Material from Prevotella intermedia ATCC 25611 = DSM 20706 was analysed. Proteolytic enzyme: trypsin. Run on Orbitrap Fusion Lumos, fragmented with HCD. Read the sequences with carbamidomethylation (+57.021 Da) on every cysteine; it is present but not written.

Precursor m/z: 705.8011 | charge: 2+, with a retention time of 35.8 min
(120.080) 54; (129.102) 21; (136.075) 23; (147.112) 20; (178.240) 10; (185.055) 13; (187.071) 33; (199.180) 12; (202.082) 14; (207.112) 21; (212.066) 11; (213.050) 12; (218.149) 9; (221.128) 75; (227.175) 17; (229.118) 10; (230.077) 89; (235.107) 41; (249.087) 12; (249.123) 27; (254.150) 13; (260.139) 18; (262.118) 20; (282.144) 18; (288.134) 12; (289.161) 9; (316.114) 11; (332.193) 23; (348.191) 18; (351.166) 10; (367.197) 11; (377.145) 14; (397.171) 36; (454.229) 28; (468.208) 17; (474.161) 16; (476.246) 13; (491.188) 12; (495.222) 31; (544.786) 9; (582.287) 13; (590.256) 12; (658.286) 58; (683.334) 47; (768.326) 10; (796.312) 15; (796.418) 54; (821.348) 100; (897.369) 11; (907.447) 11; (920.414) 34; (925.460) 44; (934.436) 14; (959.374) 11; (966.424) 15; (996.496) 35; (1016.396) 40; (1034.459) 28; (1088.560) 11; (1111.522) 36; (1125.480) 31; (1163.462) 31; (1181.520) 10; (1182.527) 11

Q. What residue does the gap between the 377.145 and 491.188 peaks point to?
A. Taking the difference yields 114.043, in agreement with asparagine (N), residue mass 114.043.

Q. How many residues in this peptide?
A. Peptide length = 11 residues.

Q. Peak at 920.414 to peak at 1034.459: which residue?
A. The spacing of 114.045 matches asparagine (N), whose residue mass is 114.043.

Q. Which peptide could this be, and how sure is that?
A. {"DNFNVYYM[Dioxidation]GQK": "fairly high"}

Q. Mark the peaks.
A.
y(6): 821.348
b(2): 230.077
y(5): 658.286
imm F: 120.080
y(7): 920.414
y(4): 495.222
y(8): 1034.459
imm Y: 136.075
y(3): 332.193
y(1)-H2O: 129.102
y(1): 147.112
b(4)-NH3: 474.161
b(3): 377.145
a(2): 202.082
b(2)-NH3: 213.050
b(4): 491.188
b(5): 590.256
b(2)-H2O: 212.066
y(9) iso1: 1182.527
y(9): 1181.520

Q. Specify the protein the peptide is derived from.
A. DKNYY family protein (CTM58_10830, A0A2M8TQL7), residues 146 to 156 (other genes whose proteins hold it: 12).